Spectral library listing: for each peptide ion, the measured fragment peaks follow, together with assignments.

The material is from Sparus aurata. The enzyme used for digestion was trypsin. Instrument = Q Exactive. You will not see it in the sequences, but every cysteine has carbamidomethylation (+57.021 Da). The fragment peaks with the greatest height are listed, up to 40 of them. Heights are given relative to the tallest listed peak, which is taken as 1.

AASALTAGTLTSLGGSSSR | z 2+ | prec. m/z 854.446
1122.571 | 1.00 y12+
1294.656 | 0.77 y14+
1193.608 | 0.64 y13+
851.418 | 0.47 y9+
283.139 | 0.41 b4-H2O+
550.257 | 0.29 y6+
750.371 | 0.29 y8+
212.102 | 0.29 b3-H2O+
964.505 | 0.27 y10+
301.150 | 0.25 b4+
175.118 | 0.25 y1+
1065.550 | 0.24 y11+
230.112 | 0.20 b3+
129.102 | 0.19
497.271 | 0.18 b6-H2O+
414.233 | 0.15 b5+
405.176 | 0.15
136.075 | 0.15
143.081 | 0.14 b2+
1407.738 | 0.14 y15+
568.306 | 0.13 b7-H2O+
455.223 | 0.12
663.340 | 0.12 y7+
386.238 | 0.12 a5+
343.197 | 0.12 int ASAL
426.233 | 0.12
437.213 | 0.12
147.112 | 0.12
229.117 | 0.11
1104.560 | 0.11 y12-H2O+
1276.647 | 0.11 y14-H2O+
384.187 | 0.11
292.128 | 0.11
515.283 | 0.09 b6+
366.176 | 0.09
313.149 | 0.09
493.235 | 0.09 y5+
258.107 | 0.09
396.222 | 0.08 b5-H2O+
373.206 | 0.08 int SALT
Reliability: 99%

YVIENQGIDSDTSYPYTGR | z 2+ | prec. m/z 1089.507
593.301 | 1.00 y5+
263.137 | 0.56 b2+
1432.633 | 0.50 y13+ isotope
1431.633 | 0.49 y13+
1261.526 | 0.46 y11+
235.143 | 0.43 a2+
1237.562 | 0.35
944.445 | 0.27 y8+
1146.495 | 0.24 y10+
1673.739 | 0.19 y15+
756.366 | 0.16 y6+
1374.608 | 0.15 y12+
1352.580 | 0.14
333.187 | 0.12 y3+
1803.769 | 0.12 y16+ isotope
496.250 | 0.11 y4+
230.112 | 0.11
843.394 | 0.11 y7+
1560.690 | 0.10 y14+ isotope
196.452 | 0.10
942.413 | 0.10
1802.774 | 0.10 y16+
1543.639 | 0.09
243.133 | 0.09 int IE
785.790 | 0.09
1785.758 | 0.09 y16-NH3+
376.222 | 0.09 b3+
1059.467 | 0.09 y9+
175.118 | 0.08 y1+
372.222 | 0.08
1620.672 | 0.08
226.081 | 0.08 int EN-H2O
1768.038 | 0.08
283.139 | 0.08
282.895 | 0.08
244.092 | 0.08 int EN
1559.700 | 0.07 y14+
1542.672 | 0.07 y14-NH3+
505.262 | 0.07 b4+
357.175 | 0.07 int IEN
Reliability: 99%

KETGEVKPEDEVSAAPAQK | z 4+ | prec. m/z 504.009
443.259 | 1.00 y4+
672.366 | 0.45 y7+
621.794 | 0.42 b11++
159.112 | 0.38 int VS-CO
514.296 | 0.33 y5+
222.133 | 0.26 y4++
644.322 | 0.25 b6+
258.144 | 0.24 b2+
297.154 | 0.24 int PAQ
342.128 | 0.23 int PED
585.333 | 0.23 y6+
557.273 | 0.23 b10++
577.248 | 0.20
240.133 | 0.19 b2-H2O+
159.076 | 0.19 int TG
545.252 | 0.19 b5+
761.391 | 0.17
346.207 | 0.17 y3+
147.112 | 0.15 y1+
568.242 | 0.15
471.171 | 0.15 int PEDE
227.102 | 0.14 int PE
447.201 | 0.14
275.170 | 0.13 y2+
169.097 | 0.13 int AP
166.086 | 0.12
257.160 | 0.11 y2-H2O+
772.418 | 0.10 b7+
173.091 | 0.10
230.113 | 0.10 int SAA
607.796 | 0.10
187.107 | 0.09 int VS
705.838 | 0.09 b13-H2O++
599.261 | 0.09
141.102 | 0.09 int AP-CO
272.170 | 0.08
199.107 | 0.08 int PE-CO
499.760 | 0.08 b9++
576.310 | 0.07
613.289 | 0.07
Reliability: 99%